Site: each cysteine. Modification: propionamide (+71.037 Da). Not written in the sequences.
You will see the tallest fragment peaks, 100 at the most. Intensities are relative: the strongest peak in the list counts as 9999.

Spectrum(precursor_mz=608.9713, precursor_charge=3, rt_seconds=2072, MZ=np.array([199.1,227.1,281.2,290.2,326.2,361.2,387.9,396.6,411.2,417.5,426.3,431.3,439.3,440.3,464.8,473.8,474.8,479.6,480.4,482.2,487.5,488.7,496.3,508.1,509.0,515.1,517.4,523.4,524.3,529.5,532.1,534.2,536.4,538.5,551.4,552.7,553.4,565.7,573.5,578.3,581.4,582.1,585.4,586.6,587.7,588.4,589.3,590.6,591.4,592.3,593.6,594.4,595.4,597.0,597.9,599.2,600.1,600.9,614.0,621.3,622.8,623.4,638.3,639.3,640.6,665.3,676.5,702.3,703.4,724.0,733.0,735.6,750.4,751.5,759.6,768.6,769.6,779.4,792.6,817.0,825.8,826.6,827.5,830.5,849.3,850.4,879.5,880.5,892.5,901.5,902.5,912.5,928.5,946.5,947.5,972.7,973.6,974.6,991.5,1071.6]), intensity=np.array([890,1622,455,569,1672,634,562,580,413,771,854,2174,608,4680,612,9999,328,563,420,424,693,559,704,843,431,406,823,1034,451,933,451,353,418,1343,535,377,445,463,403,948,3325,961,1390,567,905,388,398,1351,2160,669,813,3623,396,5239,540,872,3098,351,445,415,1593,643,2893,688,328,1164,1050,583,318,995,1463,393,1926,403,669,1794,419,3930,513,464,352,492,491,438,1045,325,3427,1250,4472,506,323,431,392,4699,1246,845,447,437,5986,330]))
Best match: RGPGGGVGPGSPVEM[+15.9949]LADR [confident]
Monoisotopic mass: 1823.8948 Da
Precursor mass error: -1.5 ppm
Share of listed intensity explained: 46%
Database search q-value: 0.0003
Precursor neutral mass: 1823.892 Da
Peak assignments:
- 290.2: y(2)
- 361.2: y(3)
- 431.3: b(11)-H2O^2
- 440.3: b(11)^2
- 473.8: y(8)^2
- 482.2: b(6)
- 517.4: y(9)^2
- 529.5: b(13)-H2O^2
- 538.5: b(13)^2
- 581.4: b(7)
- 585.4: y(11)-H2O^2
- 594.4: y(11)^2
- 622.8: y(12)^2
- 638.3: b(8)
- 639.3: b(8) isotope
- 676.5: b(15)^2
- 724.0: b(16)-H2O^2
- 733.0: b(16)^2
- 735.6: b(9)
- 750.4: y(6)
- 751.5: y(6) isotope
- 768.6: b(17)^2
- 849.3: y(7)
- 850.4: y(7) isotope
- 879.5: b(11)
- 880.5: b(11) isotope
- 928.5: y(8)-H2O
- 946.5: y(8)
- 947.5: y(8) isotope

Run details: Sample conditions: run type: fraction series; organism: Methanosaeta and Candidatus Velamenicoccus archaeovorus (enrichment culture); material: cells; medium: methanogenic medium with limonene as carbon source; fraction: gel slice 10. The protein sample was treated with trypsin for digestion. Instrument used: LTQ Orbitrap Velos. Fragmentation used: CID. Fragment masses are of low resolution, good to about 0.5 m/z.